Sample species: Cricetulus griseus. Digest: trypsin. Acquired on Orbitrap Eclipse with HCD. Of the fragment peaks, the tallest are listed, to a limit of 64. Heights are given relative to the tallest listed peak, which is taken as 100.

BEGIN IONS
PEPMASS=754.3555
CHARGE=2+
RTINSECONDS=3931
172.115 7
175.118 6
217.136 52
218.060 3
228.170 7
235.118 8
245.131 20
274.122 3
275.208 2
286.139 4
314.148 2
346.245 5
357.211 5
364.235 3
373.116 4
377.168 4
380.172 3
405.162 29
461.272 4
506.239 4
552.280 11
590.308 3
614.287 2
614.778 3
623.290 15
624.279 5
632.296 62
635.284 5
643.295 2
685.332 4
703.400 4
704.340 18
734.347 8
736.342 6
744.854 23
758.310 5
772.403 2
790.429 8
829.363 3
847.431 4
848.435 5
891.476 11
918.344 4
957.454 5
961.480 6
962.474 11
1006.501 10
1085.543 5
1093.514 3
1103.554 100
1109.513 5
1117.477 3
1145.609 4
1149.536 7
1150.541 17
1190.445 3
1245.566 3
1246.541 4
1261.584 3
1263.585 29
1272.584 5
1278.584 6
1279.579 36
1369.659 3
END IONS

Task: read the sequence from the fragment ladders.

The precursor ion at m/z 754.3555 carries charge 2+, so its neutral mass is 1506.696 Da.

In the y series, reading runs from the C-terminus and begins at water plus a proton (19.018):
y2 275.208: +256.190 = a mass that would fit K + K
y3 346.245: +71.037 = A
y4 461.272: +115.027 = D
y5 590.308: +129.036 = E
y6 703.400: +113.092 = L/I
y7 790.429: +87.029 = S
y8 891.476: +101.047 = T
y9 1006.501: +115.025 = D
y10 1103.554: +97.053 = P
y11 1263.585: +160.031 = C(+57.02)
Step from the final y ion to the whole peptide (MH+): 244.12 = tentatively F + P, or L/I + M, order unknown

From the N-terminus, the b series, with one proton (1.007) as its origin:
b2 245.131: +244.124 = tentatively F + P, or L/I + M, order unknown
b3 405.162: +160.031 = C(+57.02)

Together the steps give <gap 244.124>C(+57.02)PDTSLEDA<gap 256.190>, with each open stretch written as its mass. L is written for L/I.

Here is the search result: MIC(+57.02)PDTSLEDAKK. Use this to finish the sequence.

244.124 Da is MI, whose residues add up to 244.125.
256.190 Da is KK, whose residues add up to 256.190.
Its calculated mass is 1506.706 Da, and the precursor gives 1506.696.

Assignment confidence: very high
Peak annotations:
- a2, 217.136
- b2, 245.131
- internal-IC(+57.02), 274.122
- y2, 275.208
- y3, 346.245
- internal-C(+57.02)PD, 373.116
- a3, 377.168
- b3, 405.162
- y4, 461.272
- y10++, 552.280
- y5, 590.308
- y11-H2O++, 623.290
- y11++, 632.296
- internal-PDTSLE, 643.295
- y6, 703.400
- y7, 790.429
- y8, 891.476
- y9, 1006.501
- y10-H2O, 1085.543
- y10, 1103.554
- y11-H2O, 1245.566
- y11, 1263.585